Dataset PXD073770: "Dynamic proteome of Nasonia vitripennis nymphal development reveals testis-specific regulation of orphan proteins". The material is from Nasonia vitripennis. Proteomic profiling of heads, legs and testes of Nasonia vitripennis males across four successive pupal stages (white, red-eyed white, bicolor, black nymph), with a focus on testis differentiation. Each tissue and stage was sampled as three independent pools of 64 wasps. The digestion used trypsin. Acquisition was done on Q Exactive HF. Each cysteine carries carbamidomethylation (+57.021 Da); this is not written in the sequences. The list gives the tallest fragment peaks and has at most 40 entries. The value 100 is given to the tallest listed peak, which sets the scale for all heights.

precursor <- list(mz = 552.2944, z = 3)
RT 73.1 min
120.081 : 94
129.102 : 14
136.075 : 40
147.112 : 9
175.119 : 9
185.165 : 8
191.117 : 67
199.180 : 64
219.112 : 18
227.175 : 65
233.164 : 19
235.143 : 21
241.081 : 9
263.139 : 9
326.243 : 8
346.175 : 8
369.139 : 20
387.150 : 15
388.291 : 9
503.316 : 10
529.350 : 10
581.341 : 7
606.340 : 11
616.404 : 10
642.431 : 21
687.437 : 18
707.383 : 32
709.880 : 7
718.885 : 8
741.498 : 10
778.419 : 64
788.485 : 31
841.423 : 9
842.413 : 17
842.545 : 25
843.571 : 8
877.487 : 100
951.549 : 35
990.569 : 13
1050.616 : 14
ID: AFEEQVYTALDKLK 99%
Formula: C76H119N17O24 | Calculated mass: 1653.8614 Da | Share of listed intensity explained: 43% | Order taken from the database: A1-F2, E3-Q5, K12-L13
Annotation: 120.081 imm(F), 129.102 y1-H2O, 136.075 imm(Y), 147.112 y1, 191.117 a2, 219.112 b2, 369.139 internal EEQ-H2O, 387.150 internal EEQ, 388.291 y3, 503.316 y4, 616.404 y5, 687.437 y6, 709.880 y12-H2O++, 718.885 y12++, 788.485 y7, 951.549 y8, 1050.616 y9
Probable second peptide in the scan: ILVATNLFGR, 2+, precursor 552.33. Ions: 175.119 y1, 227.175 b2, 326.243 b3, 707.383 y6, 778.419 y7, 877.487 y8, 990.569 y9